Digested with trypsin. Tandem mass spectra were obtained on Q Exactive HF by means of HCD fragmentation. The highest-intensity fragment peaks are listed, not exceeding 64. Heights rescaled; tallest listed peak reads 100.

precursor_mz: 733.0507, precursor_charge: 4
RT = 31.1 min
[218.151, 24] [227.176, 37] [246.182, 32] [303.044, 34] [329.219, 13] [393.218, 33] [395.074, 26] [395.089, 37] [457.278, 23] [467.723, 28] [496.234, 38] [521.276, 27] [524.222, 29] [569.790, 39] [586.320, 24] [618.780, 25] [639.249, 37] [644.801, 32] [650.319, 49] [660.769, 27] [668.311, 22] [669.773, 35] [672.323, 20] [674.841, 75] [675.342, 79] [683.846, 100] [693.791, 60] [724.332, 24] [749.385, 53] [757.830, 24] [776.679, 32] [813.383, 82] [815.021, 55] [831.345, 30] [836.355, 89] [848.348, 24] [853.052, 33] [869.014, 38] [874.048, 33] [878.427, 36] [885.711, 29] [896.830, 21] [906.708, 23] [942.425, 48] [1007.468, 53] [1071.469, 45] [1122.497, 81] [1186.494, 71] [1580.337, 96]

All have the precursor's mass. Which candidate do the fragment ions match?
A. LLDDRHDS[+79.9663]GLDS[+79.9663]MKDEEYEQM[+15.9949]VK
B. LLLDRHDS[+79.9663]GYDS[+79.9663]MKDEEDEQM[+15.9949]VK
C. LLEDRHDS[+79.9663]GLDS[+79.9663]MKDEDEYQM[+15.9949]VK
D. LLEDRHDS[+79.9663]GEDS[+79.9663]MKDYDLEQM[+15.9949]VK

A. Looking at matched b and y ions, we get 9 for A, 5 for B, 5 for C and 6 for D.

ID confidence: 0.99
Peaks accounted for: b2 (227.176); y2 (246.182); y3-CH4SO (329.219); y3 (393.218); y4-CH4SO (457.278); b8-H3PO4^2+ (467.723); b9-H3PO4^2+ (496.234); y4 (521.276); int(DDRH) (524.222); y5-CH4SO (586.320); y5 (650.319); b12-H3PO4^2+ (693.791); y6-CH4SO (749.385); y12-H3PO4^2+ (757.830); y6 (813.383); y7-CH4SO (878.427); y7 (942.425); y8-CH4SO (1007.468); y8 (1071.469); y9-CH4SO (1122.497); y9 (1186.494)